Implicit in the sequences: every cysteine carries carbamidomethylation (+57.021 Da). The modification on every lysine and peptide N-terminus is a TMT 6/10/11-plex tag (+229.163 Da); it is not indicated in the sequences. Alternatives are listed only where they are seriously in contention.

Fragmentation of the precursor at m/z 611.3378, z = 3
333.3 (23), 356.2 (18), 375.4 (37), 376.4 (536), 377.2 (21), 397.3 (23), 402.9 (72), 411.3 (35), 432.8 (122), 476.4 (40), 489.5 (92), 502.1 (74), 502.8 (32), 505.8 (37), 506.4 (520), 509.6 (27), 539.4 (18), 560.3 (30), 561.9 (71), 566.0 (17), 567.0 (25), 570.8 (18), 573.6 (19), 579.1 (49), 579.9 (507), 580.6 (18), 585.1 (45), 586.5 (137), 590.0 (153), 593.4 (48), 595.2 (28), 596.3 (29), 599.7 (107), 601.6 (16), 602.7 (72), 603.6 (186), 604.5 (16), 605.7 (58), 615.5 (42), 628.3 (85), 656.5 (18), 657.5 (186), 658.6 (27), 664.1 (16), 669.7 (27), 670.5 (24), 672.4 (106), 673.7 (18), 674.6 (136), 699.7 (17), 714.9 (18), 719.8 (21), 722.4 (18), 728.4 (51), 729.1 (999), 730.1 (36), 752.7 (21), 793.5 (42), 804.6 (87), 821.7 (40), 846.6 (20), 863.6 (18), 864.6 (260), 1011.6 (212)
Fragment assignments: 729.1 is b(11)++ | 376.4 is y(1) | 506.4 is b(7)++ | 579.9 is b(8)++ | 864.6 is b(6) | 1011.6 is b(7) | 657.5 is y(4)-NH3 | 603.6 is y(3) | 586.5 is y(3)-NH3 | 674.6 is y(4) | 432.8 is b(6)++ | 672.4 is b(10)++ | 489.5 is y(2) | 804.6 is y(5)-NH3 | 593.4 is b(3) | 615.5 is b(9)++ | 793.5 is b(5) | 821.7 is y(5) | 411.3 is y(5)++ | 658.6 is y(4)-NH3 M+1 | 377.2 is y(1) M+1 | 604.5 is y(3) M+1
Best match: YEAEAAFFANLK, probability 0.99
Monoisotopic mass: 1830.9922 Da; Precursor error: -0.3 ppm; Explained intensity: 74%; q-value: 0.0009; Protein: cGMP-dependent protein kinase 1 (Prkg1, P0C605); Location: 345-356; Taxon: Mus musculus; Measured neutral mass: 1830.992 Da

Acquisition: Organism: Mus musculus. Recorded for this sample: strain: Diversity Outbred; material: heart; mixed in run: 10 mice of ages 6, 12 and 18 months, both sexes. The protease used was trypsin. Spectra were acquired by CID fragmentation; the instrument was Orbitrap Fusion. Fragments were measured at unit resolution, so match them within 0.5 m/z.